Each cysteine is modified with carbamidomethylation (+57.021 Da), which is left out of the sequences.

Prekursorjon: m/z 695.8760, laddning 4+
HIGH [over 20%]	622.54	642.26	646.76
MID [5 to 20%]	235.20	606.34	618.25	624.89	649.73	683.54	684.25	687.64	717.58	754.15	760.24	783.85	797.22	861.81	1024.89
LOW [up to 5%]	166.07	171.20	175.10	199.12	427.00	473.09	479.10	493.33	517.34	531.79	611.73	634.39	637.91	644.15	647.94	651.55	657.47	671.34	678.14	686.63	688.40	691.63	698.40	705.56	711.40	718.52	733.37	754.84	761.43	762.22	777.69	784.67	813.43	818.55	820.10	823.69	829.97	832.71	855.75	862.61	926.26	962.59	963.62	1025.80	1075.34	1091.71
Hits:
1) VVPHAQTPTQEASHSTGAEVLRPLVR (99%)
Chemical formula: C120H198N38O38
Calculated monoisotopic mass: 2779.4729 Da
Matched intensity: 22%
Bonds covered: 7 of 25
Source protein: Uncharacterized protein (TGME49_244600, S8GPT0)
Location: 316-341
Protein's organism: Toxoplasma gondii
Measured neutral mass: 2779.475 Da
Residues the ladder does not order: P3-H4, A5-Q6, P8-E11, A12-H14, S15-V25
Annotated peaks: y1 +R at 175.10, y12 2+ at 649.73, y15 2+ +ASH at 797.22, y19 3+ at 683.54, y20 2+ +T at 1075.34, y22 3+ +AQ at 783.85, b2 +VV at 199.12, b7 at 733.37, y5-H2O at 622.54, b8-NH3 at 813.43, a2 at 171.20, y16 2+ or y24 3+ at 861.81

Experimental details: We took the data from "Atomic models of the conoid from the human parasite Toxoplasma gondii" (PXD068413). Organism(s): Toxoplasma gondii. Protease for the digest: trypsin. Note that the instrument was Orbitrap Eclipse. Fragment masses are of low resolution, good to about 0.5 m/z.